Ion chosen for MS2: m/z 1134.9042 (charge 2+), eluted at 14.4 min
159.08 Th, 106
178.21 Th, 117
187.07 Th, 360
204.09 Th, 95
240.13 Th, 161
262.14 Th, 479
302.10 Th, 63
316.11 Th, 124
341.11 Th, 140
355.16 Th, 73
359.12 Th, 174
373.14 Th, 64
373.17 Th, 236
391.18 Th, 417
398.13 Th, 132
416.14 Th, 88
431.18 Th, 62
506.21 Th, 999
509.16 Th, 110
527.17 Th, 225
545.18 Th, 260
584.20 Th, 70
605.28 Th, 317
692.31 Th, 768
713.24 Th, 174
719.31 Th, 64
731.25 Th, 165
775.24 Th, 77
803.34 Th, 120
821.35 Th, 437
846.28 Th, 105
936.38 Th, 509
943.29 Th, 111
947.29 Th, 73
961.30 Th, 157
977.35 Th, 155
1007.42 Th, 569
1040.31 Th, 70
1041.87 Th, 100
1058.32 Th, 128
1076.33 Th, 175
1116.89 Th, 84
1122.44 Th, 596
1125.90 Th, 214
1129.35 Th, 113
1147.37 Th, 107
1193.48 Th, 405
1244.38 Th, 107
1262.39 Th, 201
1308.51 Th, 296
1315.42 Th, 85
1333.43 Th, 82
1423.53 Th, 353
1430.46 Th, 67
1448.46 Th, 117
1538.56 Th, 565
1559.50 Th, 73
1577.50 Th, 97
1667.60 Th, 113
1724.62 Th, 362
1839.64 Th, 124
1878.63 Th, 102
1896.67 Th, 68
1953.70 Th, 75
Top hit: GEEGGDGEDDDADADESVDEKD
P(correct): 99%
Mods: none; Precursor mass error: -0.3 ppm; Intensity explained: 90%; Protein: Protein disulfide-isomerase (LOC112275022, A0A2K1IN50); Location: 47-68; Species: Physcomitrium patens
Ion assignments: 159.08 = a2, 187.07 = b2, 262.14 = y2, 302.10 = internal-DGE, 316.11 = b3, 359.12 = internal-EGGD, 373.14 = b4, 373.17 = y3-H2O, 391.18 = y3, 431.18 = internal-DESV, 506.21 = y4, 527.17 = b6-H2O, 545.18 = b6, 584.20 = b7-H2O, 605.28 = y5, 692.31 = y6, 713.24 = b8-H2O, 731.25 = b8, 803.34 = y7-H2O, 821.35 = y7, 846.28 = b9, 936.38 = y8, 943.29 = b10-H2O, 961.30 = b10, 977.35 = y19 2+, 1007.42 = y9, 1041.87 = y20 2+, 1058.32 = b11-H2O, 1076.33 = b11, 1122.44 = y10, 1125.90 = precursor-H2O 2+, 1129.35 = b12-H2O, 1147.37 = b12, 1193.48 = y11, 1244.38 = b13-H2O, 1262.39 = b13, 1308.51 = y12, 1315.42 = b14-H2O, 1333.43 = b14, 1423.53 = y13, 1448.46 = b15, 1538.56 = y14, 1559.50 = b16-H2O, 1577.50 = b16, 1667.60 = y15, 1724.62 = y16, 1839.64 = y17, 1878.63 = b19, 1896.67 = y18, 1953.70 = y19

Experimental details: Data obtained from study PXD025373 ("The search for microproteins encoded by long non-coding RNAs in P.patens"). Material from Physcomitrium patens was analysed. The sample: material: gametophore; extract: endogenous peptides. Protease treatment was omitted before the peptides were measured. Measured on Q Exactive HF (HCD).